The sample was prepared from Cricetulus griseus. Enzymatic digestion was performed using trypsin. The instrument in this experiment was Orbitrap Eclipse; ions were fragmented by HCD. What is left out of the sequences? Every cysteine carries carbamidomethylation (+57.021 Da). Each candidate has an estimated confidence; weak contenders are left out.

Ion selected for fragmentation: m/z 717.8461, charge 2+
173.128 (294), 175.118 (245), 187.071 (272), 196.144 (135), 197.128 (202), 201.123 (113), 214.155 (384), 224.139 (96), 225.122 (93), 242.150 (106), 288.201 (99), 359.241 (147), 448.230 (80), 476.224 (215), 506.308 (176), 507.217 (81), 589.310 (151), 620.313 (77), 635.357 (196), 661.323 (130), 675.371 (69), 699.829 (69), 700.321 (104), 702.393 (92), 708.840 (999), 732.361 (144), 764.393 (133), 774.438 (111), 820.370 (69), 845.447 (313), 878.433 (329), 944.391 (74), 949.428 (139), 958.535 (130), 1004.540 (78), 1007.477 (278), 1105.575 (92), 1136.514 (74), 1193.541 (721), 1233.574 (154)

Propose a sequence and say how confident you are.
QLGEENEEFALR
ID confidence: 99%

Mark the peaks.
175.118 is y1 | 187.071 is internal GE | 214.155 is a2 | 224.139 is b2-H2O | 225.122 is b2-NH3 | 242.150 is b2 | 288.201 is y2 | 359.241 is y3 | 506.308 is y4 | 635.357 is y5 | 708.840 is precursor-H2O(2+) | 764.393 is y6 | 878.433 is y7 | 1007.477 is y8 | 1136.514 is y9 | 1193.541 is y10

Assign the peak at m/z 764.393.
m/z 764.393 corresponds to y6, i.e. the last 6 residues (EEFALR), charge 1+.

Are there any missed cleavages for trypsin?
No missed cleavages.